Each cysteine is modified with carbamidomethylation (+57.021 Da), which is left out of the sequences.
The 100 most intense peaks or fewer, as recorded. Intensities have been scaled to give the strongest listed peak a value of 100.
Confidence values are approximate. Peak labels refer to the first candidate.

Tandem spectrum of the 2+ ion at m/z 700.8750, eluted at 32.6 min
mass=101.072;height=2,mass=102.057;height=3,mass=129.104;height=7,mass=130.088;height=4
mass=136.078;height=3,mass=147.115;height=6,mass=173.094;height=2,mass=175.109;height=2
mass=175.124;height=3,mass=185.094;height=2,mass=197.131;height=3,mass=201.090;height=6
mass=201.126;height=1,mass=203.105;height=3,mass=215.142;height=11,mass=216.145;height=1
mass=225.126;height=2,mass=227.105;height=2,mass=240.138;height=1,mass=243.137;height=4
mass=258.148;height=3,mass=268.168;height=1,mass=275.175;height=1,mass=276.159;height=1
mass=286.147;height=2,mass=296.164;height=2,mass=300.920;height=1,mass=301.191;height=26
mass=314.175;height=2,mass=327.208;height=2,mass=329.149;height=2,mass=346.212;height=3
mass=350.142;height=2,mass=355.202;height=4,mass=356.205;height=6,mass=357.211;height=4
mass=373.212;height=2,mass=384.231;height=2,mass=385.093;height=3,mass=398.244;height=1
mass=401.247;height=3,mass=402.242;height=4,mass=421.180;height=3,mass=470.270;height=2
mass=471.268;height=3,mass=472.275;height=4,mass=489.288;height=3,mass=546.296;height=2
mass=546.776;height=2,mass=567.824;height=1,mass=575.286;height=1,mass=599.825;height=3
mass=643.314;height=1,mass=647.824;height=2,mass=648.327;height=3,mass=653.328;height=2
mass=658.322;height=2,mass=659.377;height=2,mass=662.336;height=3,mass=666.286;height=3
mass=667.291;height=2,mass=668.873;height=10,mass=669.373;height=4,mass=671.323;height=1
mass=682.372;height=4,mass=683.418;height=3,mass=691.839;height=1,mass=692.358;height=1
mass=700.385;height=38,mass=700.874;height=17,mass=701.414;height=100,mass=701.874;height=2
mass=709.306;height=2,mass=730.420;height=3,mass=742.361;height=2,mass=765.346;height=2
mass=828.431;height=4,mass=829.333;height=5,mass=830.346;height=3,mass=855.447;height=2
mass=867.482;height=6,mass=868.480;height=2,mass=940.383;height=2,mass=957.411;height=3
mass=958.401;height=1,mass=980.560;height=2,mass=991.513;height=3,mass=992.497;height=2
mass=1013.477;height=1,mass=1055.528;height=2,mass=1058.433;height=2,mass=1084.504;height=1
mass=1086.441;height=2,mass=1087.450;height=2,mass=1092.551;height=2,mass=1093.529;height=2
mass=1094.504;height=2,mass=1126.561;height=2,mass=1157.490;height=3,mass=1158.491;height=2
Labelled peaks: 101.072 imm(Q); 102.057 imm(E); 129.104 y_1-H2O; 130.088 y_1-NH3; 147.115 y_1; 175.109 a_2; 185.094 b_2-H2O; 203.105 b_2; 258.148 y_2-NH3; 275.175 y_2; 296.164 internal IAE-H2O; 314.175 internal IAE; 329.149 internal EAQ; 346.212 y_3; 350.142 b_3; 421.180 b_4; 546.296 y_5; 567.824 y_11-CH4SO^2; 599.825 y_11^2; 659.377 y_6; 668.873 prec-CH4SO^2; 669.373 prec-CH4SO^2+i; 671.323 b_6; 692.358 prec-NH3^2; 700.874 prec^2; 730.420 y_7; 742.361 b_7; 855.447 b_8; 867.482 y_8; 868.480 y_8+i; 980.560 y_9; 1055.528 b_10; 1126.561 b_11
Proposed peptide: TTM(+15.99)ALHAIAEAQK
How sure: 0.99
Chemical formula: C59H101N17O20S; Mass error: +16.0 ppm; Bonds covered: 10 of 12; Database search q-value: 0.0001; Source protein: Protein RecA (recA, A0AAW9JZW8); Residues: 72-84; Order not shown by the fragments: A9-E10

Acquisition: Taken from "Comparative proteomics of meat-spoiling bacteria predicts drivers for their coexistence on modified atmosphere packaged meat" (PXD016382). Sample details: material: bacterial cells; medium: meat simulation medium; time: exponential growth phase. The proteins underwent trypsin digestion. Which instrument and fragmentation? Q Exactive HF-X and HCD.